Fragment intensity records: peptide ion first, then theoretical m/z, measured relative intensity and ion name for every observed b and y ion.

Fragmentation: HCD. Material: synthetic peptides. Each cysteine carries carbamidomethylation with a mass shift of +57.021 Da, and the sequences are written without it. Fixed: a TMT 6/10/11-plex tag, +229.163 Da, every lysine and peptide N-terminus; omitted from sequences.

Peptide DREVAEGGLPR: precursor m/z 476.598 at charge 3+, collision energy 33
175.119 37 y1
251.153 20 b2^2
272.172 25 y2
315.674 32 b3^2
345.197 14 b1
365.208 9 b4^2
400.727 11 b5^2
442.277 13 y4
465.248 33 b6^2
493.759 12 b7^2
499.299 91 y5
522.270 100 b8^2
542.299 30 y10^2
578.812 69 b9^2
628.341 57 y6
699.378 46 y7
798.447 18 y8
927.489 9 y9
1043.532 24 b8
1156.616 2 b9

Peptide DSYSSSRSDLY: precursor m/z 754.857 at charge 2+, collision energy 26
182.081 2 y1
295.165 2 y2
345.197 11 b1
432.229 3 b2
506.749 9 b7^2
550.265 2 b8^2
595.292 5 b3
607.778 100 b9^2
664.320 20 b10^2
682.325 4 b4
740.357 5 y6
769.357 5 b5
827.389 2 y7
856.389 3 b6
914.421 4 y8
1077.485 4 y9
1164.517 14 y10

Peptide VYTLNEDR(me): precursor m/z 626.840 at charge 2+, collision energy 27
189.135 100 y1
304.162 65 y2
329.239 41 b1
492.302 12 b2
547.247 4 y4
593.350 10 b3
660.331 3 y5
706.434 9 b4
761.379 6 y6
820.477 7 b5
924.442 26 y7
949.519 33 b6
1064.546 46 b7

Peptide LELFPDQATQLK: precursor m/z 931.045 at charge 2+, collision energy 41
343.254 28 b1
376.276 31 y1
472.297 100 b2
489.360 18 y2
585.381 57 b3
617.418 12 y3
718.466 14 y4
732.449 35 b4
789.503 7 y5
917.562 10 y6
944.529 12 b6
1032.589 3 y7
1072.588 4 b7
1129.641 18 y8
1143.625 3 b8
1244.672 1 b9
1276.710 4 y9
1372.731 1 b10
1389.794 1 y10
1518.837 1 y11

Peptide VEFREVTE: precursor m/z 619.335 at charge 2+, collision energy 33
148.060 21 y1
249.108 80 y2
329.239 48 b1
381.229 45 b4^2
445.750 43 b5^2
458.281 100 b2
495.285 41 b6^2
545.808 75 b7^2
780.389 88 y6
909.431 43 y7

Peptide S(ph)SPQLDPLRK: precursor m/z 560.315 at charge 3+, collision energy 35
371.760 100 y4^2
376.276 4 y1
397.169 3 b1
484.201 1 b2
598.372 3 y8^2
641.888 3 y9^2
709.312 1 b4
937.423 6 b6